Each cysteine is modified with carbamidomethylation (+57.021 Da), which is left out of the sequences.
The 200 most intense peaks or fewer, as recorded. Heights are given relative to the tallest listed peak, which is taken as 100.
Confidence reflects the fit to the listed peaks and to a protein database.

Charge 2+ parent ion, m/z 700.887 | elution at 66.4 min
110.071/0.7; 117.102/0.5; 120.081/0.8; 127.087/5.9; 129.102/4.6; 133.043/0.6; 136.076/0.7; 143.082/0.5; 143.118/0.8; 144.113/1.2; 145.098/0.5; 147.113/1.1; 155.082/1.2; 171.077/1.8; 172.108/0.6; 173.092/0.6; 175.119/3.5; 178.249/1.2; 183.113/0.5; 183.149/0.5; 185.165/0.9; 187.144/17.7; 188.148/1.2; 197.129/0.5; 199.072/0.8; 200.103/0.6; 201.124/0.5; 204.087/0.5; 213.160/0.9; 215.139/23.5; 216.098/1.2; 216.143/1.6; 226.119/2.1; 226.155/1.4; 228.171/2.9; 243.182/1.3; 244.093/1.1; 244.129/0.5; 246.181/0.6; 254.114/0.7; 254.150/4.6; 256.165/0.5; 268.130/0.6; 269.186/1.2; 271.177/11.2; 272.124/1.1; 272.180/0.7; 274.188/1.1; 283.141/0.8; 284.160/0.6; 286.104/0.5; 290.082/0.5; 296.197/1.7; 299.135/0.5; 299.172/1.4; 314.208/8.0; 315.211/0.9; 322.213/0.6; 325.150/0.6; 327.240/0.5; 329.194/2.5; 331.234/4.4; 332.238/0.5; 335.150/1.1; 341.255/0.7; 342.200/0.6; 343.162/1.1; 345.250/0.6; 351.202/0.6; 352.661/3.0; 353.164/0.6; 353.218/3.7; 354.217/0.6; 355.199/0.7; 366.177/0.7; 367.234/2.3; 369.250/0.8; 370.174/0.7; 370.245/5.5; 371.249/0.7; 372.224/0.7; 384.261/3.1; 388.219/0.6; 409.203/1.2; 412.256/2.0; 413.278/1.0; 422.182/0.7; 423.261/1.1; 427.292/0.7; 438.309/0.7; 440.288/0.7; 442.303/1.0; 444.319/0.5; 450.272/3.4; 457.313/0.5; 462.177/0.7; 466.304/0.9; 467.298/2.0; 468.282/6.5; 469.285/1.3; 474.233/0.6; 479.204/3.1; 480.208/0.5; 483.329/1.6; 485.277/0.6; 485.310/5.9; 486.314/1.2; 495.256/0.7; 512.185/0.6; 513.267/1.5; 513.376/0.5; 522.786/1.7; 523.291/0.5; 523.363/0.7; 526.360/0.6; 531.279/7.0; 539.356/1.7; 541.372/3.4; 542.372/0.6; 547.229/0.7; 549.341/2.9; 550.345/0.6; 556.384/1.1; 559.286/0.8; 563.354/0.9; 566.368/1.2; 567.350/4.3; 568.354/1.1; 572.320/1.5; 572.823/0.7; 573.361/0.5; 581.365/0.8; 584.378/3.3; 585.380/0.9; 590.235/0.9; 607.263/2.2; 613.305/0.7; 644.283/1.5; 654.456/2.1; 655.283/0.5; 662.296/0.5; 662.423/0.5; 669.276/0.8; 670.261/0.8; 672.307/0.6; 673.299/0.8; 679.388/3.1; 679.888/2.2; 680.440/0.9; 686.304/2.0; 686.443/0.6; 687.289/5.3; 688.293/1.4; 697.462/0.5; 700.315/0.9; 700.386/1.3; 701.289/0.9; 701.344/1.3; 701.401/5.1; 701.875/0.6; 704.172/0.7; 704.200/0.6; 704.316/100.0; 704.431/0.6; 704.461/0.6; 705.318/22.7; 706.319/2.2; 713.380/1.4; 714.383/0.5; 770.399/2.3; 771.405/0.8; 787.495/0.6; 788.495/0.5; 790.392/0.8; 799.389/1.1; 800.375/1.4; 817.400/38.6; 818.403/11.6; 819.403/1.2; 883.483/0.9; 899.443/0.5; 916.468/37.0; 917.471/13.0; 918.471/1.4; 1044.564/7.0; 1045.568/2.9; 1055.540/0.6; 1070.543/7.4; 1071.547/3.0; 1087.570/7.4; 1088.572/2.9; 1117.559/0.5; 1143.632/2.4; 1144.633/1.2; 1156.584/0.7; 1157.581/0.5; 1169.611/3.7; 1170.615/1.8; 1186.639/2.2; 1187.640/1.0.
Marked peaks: 175.119 y(1) +R, 335.150 y(2) +C, 422.182 y(3) +S, 479.204 y(4) +G, 607.263 y(5) +Q, 704.316 y(6) +P, 352.661 y(6)^2+, 817.400 y(7) +I, 409.203 y(7)^2+, 916.468 y(8) +V, 1087.570 y(9) +K[Carbamyl], 1186.639 y(10) +V, 215.139 b(2) +TL, 314.208 b(3) +V, 485.310 b(4) +K[Carbamyl], 584.378 b(5) +V, 697.462 b(6) +I, 462.177 y(4)-17, 590.235 y(5)-17, 686.304 y(6)-18, 687.289 y(6)-17, 799.389 y(7)-18, 800.375 y(7)-17, 899.443 y(8)-17, 1070.543 y(9)-17, 1169.611 y(10)-17, 197.129 b(2)-18, 296.197 b(3)-18, 467.298 b(4)-18, 468.282 b(4)-17, 566.368 b(5)-18, 567.350 b(5)-17, 680.440 b(6)-17, 187.144 a(2), 457.313 a(4), 556.384 a(5), 185.165 internal-LV-28, 213.160 internal-LV, 226.119 internal-PQ, 243.182 internal-VK[Carbamyl]-28, 271.177 internal-VK[Carbamyl], 283.141 internal-PQG, 370.174 internal-PQGS, 370.245 internal-VK[Carbamyl]V, 384.261 internal-LVK[Carbamyl], 483.329 internal-LVK[Carbamyl]V, 133.043 imm(C(cam)), 188.148 a(2) isotope, 216.143 b(2) isotope, 272.180 internal-VK[Carbamyl] isotope, 315.211 b(3) isotope, 353.164 y(6)^2+ isotope, 371.249 internal-VK[Carbamyl]V isotope, 469.285 b(4)-17 isotope, 480.208 y(4) isotope, 486.314 b(4) isotope, 568.354 b(5)-17 isotope, 585.380 b(5) isotope, 688.293 y(6)-17 isotope, 705.318 y(6) isotope, 706.319 y(6) 2nd isotope, 818.403 y(7) isotope, 819.403 y(7) 2nd isotope, 917.471 y(8) isotope, 918.471 y(8) 2nd isotope, 1071.547 y(9)-17 isotope, 1088.572 y(9) isotope, 1170.615 y(10)-17 isotope, 1187.640 y(10) isotope
Peptide matches:
1) TLVK[Carbamyl]VIPQGSCR (0.90)
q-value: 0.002
Species: Homo sapiens
Neutral mass: 1399.759 Da

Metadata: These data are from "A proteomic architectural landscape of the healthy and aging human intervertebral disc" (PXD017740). Species of origin: Homo sapiens. Proteins were subjected to digestion with trypsin. Acquisition: HCD on Orbitrap Fusion Lumos.